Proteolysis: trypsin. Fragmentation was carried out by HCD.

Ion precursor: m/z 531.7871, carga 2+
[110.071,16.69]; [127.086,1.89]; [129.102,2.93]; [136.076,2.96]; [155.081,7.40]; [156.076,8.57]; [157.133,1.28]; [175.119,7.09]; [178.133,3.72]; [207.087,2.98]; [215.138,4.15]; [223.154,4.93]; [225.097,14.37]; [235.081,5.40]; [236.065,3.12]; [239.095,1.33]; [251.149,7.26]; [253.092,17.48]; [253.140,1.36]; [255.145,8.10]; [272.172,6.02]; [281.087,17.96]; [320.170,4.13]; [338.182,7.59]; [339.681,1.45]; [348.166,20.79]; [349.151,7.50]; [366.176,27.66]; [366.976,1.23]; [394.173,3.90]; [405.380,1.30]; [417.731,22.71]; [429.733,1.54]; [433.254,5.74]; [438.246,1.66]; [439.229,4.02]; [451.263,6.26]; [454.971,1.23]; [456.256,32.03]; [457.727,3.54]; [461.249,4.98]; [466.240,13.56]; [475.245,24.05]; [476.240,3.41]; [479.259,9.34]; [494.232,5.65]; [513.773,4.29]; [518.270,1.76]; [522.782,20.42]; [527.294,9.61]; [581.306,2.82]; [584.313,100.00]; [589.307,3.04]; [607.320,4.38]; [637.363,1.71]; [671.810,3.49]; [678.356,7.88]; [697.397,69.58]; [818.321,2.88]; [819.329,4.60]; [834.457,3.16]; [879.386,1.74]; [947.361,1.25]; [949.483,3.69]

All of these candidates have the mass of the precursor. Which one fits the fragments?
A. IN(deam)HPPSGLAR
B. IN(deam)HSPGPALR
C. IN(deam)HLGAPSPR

Option C.

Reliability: confident
Peak assignments: y1 +R (175.119), y2 +P (272.172), y4 +PS (456.256), y5 +A (527.294), y6 +G (584.313), y7 +L (697.397), y8 +H (834.457), y8²⁺ (417.731), y9 +N(deam) (949.483), y9²⁺ (475.245), b3 +IN(deam)H (366.176), b4 +L (479.259), b6 +GA (607.320), y2-NH3 (255.145), y4-H2O (438.246), y4-NH3 (439.229), y9-H2O²⁺ (466.240), b3-H2O (348.166), b3-NH3 (349.151), b4-H2O (461.249), b5-H2O (518.270), b6-H2O (589.307), a3 (338.182), a4 (451.263), prec-H2O²⁺ (522.782), internal HL-CO (223.154), internal N(deam)H-CO (225.097), internal HL (251.149), internal N(deam)H (253.092), imm H (110.071)